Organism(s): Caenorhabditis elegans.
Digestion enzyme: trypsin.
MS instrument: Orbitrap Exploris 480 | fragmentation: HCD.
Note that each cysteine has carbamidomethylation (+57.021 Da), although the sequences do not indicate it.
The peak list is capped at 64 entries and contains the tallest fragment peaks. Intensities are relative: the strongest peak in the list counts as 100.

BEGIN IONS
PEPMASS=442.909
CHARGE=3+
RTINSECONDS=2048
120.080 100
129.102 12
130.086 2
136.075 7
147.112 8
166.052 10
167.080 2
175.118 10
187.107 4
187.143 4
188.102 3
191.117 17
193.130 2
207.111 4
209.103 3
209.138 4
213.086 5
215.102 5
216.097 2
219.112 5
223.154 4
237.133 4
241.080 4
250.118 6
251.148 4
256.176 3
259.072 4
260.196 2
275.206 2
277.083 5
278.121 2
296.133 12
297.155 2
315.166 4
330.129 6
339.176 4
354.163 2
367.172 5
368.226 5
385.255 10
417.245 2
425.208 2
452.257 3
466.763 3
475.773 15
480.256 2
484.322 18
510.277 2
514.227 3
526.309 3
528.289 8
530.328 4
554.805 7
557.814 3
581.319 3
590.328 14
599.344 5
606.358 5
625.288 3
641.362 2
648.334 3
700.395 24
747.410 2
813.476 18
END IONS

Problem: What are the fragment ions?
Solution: 175.118 = y1; 385.255 = y3; 193.130 = y3^2; 484.322 = y4; 599.344 = y5; 700.395 = y6; 813.476 = y7; 475.773 = y8^2; 554.805 = y10^2; 590.328 = y11^2; 219.112 = b2; 368.226 = y3-NH3; 466.763 = y8-H2O^2; 581.319 = y11-H2O^2; 191.117 = a2; 187.107 = internal DV-CO; 209.103 = internal AH; 215.102 = internal DV; 223.154 = internal HL-CO; 251.148 = internal HL; 278.121 = internal SAH-H2O; 296.133 = internal SAH; 367.172 = internal ASAH; 120.080 = immonium F

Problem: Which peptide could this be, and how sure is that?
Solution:
* FASAHLTDVPLR, probability 99%

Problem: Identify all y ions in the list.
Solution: y1, y3, y4, y5, y6, y7, y8, y10 and y11.

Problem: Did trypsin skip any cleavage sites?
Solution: No site was missed.

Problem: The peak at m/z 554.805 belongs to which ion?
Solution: That peak, m/z 554.805, is y10^2: the last 10 residues (SAHLTDVPLR), charge 2+.